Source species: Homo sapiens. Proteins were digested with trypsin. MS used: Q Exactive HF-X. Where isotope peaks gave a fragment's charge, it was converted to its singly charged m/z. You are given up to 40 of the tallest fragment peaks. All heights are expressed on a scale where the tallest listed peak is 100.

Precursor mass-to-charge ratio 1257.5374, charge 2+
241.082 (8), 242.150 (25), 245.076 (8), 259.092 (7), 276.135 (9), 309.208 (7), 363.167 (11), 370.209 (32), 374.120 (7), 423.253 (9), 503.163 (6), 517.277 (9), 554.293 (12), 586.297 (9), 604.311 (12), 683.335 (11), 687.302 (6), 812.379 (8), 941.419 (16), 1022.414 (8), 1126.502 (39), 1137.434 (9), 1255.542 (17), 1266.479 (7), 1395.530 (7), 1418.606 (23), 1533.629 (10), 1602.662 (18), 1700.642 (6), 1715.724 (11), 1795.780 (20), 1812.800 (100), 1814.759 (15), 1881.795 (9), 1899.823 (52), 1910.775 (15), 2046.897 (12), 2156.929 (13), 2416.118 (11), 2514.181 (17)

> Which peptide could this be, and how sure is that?
#1 LQQFSPLS[Phospho]DYEGQEEEMNGTK[Label:2H(4)] - 99%

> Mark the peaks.
y16-98 = 1812.800, y17-98 = 1899.823, y10 = 1126.502, b3 = 370.209, b2 = 242.150, y12 = 1418.606, y14-98 = 1602.662, y11 = 1255.542, y8 = 941.419, y16 = 1910.775, b5 = 604.311, y18-98 = 2046.897, y5 = 554.293, y6 = 683.335, int(QFS) = 363.167, y13 = 1533.629, y4 = 423.253, b4 = 517.277, int(QF) = 276.135, b5-18 = 586.297, int(EE-18) = 241.082, y7 = 812.379, y3 = 309.208, int(EE) = 259.092, y14 = 1700.642

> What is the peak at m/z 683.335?
The ion y6 accounts for m/z 683.335: the last 6 residues (EMNGTK), charge 1+.

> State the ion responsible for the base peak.
mz=1812.800; ion=y16-98; description=the last 16 residues (PLSDYEGQEEEMNGTK), charge 1+ after loss of phosphoric acid

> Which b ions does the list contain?
b2, b3, b4 and b5.